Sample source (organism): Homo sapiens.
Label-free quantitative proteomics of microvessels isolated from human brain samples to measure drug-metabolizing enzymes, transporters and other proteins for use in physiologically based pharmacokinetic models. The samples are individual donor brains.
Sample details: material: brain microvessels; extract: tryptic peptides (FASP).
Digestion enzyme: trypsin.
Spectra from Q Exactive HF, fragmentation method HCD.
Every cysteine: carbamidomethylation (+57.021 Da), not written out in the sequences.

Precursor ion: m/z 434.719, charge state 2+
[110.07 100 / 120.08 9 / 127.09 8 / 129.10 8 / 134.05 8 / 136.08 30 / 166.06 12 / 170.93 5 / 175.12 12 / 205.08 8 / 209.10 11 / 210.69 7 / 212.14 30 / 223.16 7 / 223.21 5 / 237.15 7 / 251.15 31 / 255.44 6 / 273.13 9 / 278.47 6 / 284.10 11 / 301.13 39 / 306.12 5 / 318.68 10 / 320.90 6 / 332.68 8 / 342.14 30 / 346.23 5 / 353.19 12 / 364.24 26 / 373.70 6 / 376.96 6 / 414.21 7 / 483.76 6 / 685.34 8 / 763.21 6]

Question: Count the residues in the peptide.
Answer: 7 residues in total.

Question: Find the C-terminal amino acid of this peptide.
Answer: It is aspartate (D).

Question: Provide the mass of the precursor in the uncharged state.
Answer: 867.423 Da, where the mass equals 2 times (m/z − 1.00728).

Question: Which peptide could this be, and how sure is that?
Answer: YHIIHAD - 99%

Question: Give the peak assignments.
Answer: 110.07 (immonium H) | 134.05 (y1) | 136.08 (immonium Y) | 205.08 (y2) | 209.10 (internal-HA) | 223.16 (internal-HI-CO) | 251.15 (internal-HI) | 273.13 (a2) | 301.13 (b2) | 332.68 (b5^2) | 342.14 (y3) | 353.19 (y6^2) | 364.24 (internal-HII) | 414.21 (b3)

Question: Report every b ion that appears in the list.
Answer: b2, b3 and b5.

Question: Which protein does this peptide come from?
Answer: Methionine--tRNA ligase, cytoplasmic (MARS1, P56192), residues 336 to 342.